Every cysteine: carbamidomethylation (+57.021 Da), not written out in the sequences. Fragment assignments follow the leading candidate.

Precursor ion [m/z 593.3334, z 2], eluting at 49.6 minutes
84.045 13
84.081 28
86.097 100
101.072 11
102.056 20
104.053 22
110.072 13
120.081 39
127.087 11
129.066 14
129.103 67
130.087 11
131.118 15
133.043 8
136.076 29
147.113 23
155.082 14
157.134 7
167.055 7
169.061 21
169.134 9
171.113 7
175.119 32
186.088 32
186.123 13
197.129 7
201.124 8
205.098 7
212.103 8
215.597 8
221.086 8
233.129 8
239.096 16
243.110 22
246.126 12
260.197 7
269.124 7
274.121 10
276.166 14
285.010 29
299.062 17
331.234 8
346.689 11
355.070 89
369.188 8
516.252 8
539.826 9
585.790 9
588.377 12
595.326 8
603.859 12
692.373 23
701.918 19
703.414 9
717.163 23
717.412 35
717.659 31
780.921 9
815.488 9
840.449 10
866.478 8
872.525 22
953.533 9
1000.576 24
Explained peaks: 147.113 y1 +K; 260.197 y2 +L; 331.234 y3 +A; 588.377 y6 +SGL; 815.488 y9 +GGL; 872.525 y10 +G; 1000.576 y12 +GA; 186.088 b2 +GQ; 243.110 b3 +G; 129.103 y1-H2O; 130.087 y1-NH3; 169.061 b2-NH3; 84.045 immonium Q-NH3; 84.081 immonium K-NH3; 86.097 immonium L/I; 101.072 immonium Q
Candidate sequences:
#1 GQGAGGGLSGLALK [high, 99%]
Elemental formula: C50H88N16O17 | Intensity explained: 35% | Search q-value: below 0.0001 | Source protein: Eukaryotic translation initiation factor 3 30 kDa subunit (Esi_0403_0019, D7G0I5) | Location: 106-119

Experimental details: The sample material stems from Ectocarpus siliculosus. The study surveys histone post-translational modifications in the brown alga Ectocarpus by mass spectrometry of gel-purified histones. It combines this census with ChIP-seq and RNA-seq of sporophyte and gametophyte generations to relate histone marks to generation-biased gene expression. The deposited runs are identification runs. Sample conditions: strain: Ec32; material: histones from isolated nuclei; extract: acid-extracted histones, SDS-PAGE gel band, protease digest. Proteolysis: trypsin. Fragmentation by HCD; spectra measured on Q Exactive HF-X.